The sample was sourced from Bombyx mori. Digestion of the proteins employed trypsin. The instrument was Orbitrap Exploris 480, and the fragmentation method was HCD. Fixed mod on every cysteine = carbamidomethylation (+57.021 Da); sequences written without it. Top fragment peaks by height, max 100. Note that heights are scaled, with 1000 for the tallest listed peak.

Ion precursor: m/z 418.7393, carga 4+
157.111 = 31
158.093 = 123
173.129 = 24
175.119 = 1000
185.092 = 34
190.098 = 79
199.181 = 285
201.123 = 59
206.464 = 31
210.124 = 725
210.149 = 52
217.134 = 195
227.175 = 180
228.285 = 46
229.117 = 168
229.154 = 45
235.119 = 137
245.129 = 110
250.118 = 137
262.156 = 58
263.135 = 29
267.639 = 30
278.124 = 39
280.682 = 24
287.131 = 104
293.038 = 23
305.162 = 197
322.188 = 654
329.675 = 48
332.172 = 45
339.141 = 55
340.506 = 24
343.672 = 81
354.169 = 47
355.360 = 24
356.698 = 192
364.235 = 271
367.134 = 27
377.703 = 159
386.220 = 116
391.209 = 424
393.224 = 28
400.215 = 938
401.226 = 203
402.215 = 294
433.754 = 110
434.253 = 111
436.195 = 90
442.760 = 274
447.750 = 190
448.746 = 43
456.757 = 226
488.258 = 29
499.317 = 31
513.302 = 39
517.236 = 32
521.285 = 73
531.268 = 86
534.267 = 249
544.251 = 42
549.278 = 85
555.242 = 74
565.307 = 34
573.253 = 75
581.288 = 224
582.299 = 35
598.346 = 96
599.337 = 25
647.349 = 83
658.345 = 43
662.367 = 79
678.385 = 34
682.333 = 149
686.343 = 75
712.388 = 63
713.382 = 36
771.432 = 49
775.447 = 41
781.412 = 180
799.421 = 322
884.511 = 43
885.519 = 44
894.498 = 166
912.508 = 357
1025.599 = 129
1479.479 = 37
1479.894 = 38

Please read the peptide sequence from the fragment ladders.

The precursor m/z of 418.7393 at charge 4+ translates to a neutral mass of 1670.928 Da.

In the y series, reading runs from the C-terminus and begins at water plus a proton (19.018):
y1 175.119: +156.101 = R
y2 322.188: +147.069 = F
y4 534.267: +212.079 = a gap that fits D + P (order open)
y5 647.349: +113.082 = L/I
Going from the last y ion to the whole peptide (MH+): 1024.59 = a gap, left open

b ions, from the N-terminus, starting at a proton (1.007):
b2 227.175: +226.168 = possibly L/I + L/I
b3 364.235: +137.060 = H
b5 598.346: +234.111 = a gap that fits A + Y, or F + S, or H + P (order open)
b6 712.388: +114.042 = N
b7 799.421: +87.033 = S
b8 912.508: +113.087 = L/I
b9 1025.599: +113.091 = L/I

The steps fix <gap 226.168>H<gap 234.111>NSLLL<gap 212.079>FR, where a mass stands for residues that they leave open. L is written for L/I.

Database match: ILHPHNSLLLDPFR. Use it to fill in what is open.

IL weighs 226.168, for the gap of 226.168.
PH weighs 234.112, for the gap of 234.111.
DP weighs 212.080, for the gap of 212.079.
Calculated mass 1670.926 Da; observed 1670.928 Da.

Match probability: 0.99
Peak labels: 175.12 = y1 | 400.22 = b7++ | 210.12 = y3++ | 322.19 = y2 | 391.21 = b7-H2O++ | 912.51 = b8 | 799.42 = b7 | 402.22 = y3-NH3 | 199.18 = a2 | 364.24 = b3 | 534.27 = y4 | 456.76 = b8++ | 305.16 = y2-NH3 | 217.13 = PF-CO internal | 356.70 = b6++ | 447.75 = b8-H2O++ | 781.41 = b7-H2O | 227.18 = b2 | 229.12 = LD internal | 894.50 = b8-H2O | 235.12 = HP internal | 1025.60 = b9 | 158.09 = y1-NH3 | 245.13 = PF internal | 598.35 = b5 | 436.20 = PHNS internal | 549.28 = PHNSL internal | 647.35 = y5 | 662.37 = PHNSLL internal | 712.39 = b6 | 201.12 = SL internal | 339.14 = HNS internal | 771.43 = a7 | 885.52 = a8 13C | 884.51 = a8 | 513.30 = b9++ | 517.24 = y4-NH3 | 267.64 = y4++ | 173.13 = SL-CO internal